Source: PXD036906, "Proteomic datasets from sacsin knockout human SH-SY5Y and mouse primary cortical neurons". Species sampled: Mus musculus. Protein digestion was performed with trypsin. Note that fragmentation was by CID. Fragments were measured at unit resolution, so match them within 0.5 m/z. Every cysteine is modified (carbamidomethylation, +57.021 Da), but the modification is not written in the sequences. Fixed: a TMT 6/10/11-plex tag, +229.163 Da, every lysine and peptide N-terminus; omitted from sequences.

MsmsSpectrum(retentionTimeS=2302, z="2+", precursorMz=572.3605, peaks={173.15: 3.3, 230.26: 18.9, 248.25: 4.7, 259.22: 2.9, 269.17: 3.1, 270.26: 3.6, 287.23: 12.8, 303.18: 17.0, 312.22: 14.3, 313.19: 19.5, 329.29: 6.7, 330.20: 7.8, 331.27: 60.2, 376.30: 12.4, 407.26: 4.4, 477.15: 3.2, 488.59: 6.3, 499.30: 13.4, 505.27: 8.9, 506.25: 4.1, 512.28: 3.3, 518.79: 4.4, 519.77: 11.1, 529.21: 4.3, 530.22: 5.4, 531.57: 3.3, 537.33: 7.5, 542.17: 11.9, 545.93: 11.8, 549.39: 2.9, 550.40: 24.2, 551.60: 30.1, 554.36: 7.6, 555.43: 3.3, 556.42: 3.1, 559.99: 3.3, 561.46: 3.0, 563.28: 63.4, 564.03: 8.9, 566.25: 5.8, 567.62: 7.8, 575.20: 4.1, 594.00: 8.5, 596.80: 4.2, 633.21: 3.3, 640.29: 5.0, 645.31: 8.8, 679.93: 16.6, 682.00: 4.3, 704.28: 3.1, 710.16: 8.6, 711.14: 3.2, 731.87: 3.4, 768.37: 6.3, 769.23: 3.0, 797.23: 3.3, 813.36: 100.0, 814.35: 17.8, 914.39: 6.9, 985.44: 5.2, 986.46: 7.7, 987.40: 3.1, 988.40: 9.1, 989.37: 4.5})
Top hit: TPAAPTK (65%)
Neutral mass: 1142.706 Da
Assignments:
813.36  y6+
563.28  parent-H2O++
331.27  b1+
814.35  y6+ isotope
303.18  a1+
499.30  b3+
376.30  y1+
645.31  y4+
768.37  b6+
407.26  y6++
769.23  b6+ isotope